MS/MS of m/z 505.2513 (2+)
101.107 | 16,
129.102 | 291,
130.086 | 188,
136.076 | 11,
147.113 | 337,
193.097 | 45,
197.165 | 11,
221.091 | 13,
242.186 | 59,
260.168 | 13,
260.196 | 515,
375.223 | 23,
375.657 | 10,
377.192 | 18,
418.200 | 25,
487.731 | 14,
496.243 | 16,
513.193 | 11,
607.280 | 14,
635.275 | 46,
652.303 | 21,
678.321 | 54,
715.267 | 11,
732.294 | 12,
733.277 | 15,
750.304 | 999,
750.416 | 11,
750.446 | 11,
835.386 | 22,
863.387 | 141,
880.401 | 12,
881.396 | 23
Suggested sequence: GYREEDLK (0.99)
Modifications: none
Elemental formula: C43H68N12O16
Monoisotopic mass: 1008.4876 Da
Precursor error: +0.4 ppm
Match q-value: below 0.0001
Observed mass: 1008.488 Da
Annotation:
101.107 → immonium K
129.102 → y1-H2O
130.086 → y1-NH3
136.076 → immonium Y
147.113 → y1
193.097 → a2
221.091 → b2
242.186 → y2-H2O
260.196 → y2
375.223 → y3
375.657 → b6²⁺
377.192 → b3
496.243 → precursor-H2O²⁺
607.280 → a5
635.275 → b5
732.294 → b6-H2O
733.277 → b6-NH3
750.304 → b6
863.387 → b7

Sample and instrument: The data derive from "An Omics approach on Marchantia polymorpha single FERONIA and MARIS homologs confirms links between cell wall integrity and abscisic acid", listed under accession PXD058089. Origin (species): Marchantia polymorpha. The sample: run type: fraction series; material: thallus with rhizoids; pooled conditions: Tak-1, Tak-2, Mpfer-1, Mpmri-1; extract: strong cation exchange fractionation; fraction: SCX fraction 8. Protease for the digest: trypsin. Fragment spectra were generated by HCD and measured on Q Exactive Plus.